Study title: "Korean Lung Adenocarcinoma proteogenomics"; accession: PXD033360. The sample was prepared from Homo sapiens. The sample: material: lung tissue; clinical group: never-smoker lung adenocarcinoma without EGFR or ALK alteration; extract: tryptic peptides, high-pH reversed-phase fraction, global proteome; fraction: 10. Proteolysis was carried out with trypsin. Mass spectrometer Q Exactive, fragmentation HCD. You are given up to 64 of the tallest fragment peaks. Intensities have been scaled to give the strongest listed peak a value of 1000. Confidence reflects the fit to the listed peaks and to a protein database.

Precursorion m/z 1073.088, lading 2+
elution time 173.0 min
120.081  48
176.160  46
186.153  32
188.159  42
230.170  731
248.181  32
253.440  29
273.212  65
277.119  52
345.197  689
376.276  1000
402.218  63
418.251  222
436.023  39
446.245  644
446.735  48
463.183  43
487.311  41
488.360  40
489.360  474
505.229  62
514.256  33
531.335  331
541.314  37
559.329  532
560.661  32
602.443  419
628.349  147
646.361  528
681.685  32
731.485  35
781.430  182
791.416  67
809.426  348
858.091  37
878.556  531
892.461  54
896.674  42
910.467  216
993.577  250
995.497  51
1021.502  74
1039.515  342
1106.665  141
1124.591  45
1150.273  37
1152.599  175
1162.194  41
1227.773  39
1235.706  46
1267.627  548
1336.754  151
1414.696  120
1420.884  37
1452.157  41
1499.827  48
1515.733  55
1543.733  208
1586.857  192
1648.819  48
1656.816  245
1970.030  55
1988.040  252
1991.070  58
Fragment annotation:
376.28	y(1)
230.17	whole tag
345.20	b(1)
446.25	b(2)
1267.63	b(9)
559.33	b(3)
878.56	y(5)
646.36	b(4)
489.36	y(2)
602.44	y(3)
809.43	b(5)
1039.52	b(7)
531.34	a(3)
993.58	y(6)
1656.82	b(12)
418.25	a(2)
910.47	b(6)
1543.73	b(11)
1586.86	y(11)
781.43	a(5)
1152.60	b(8)
1336.75	y(9)
628.35	b(4)-H2O
1106.67	y(7)
1414.70	b(10)
1021.50	b(7)-H2O
791.42	b(5)-H2O
505.23	ELDF internal
1515.73	a(11)
892.46	b(6)-H2O
277.12	FE internal
120.08	imm(F)
1499.83	y(10)
1235.71	y(8)
541.31	b(3)-H2O
731.49	y(4)
Call: [TMT6plex]-DTISYTELDFELIK[TMT6plex] (0.99)
Chemical formula: C93[13C]8H159N17[15N]2O31
Theoretical neutral mass: 2144.1658 Da
Intensity explained: 88%
Bonds covered: 13 of 13
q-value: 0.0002
Source protein: Olfactomedin-4 (OLFM4, Q6UX06)
Protein positions: 147-160
Species: Homo sapiens
Measured neutral mass: 2144.161 Da
Order not shown by the fragments: none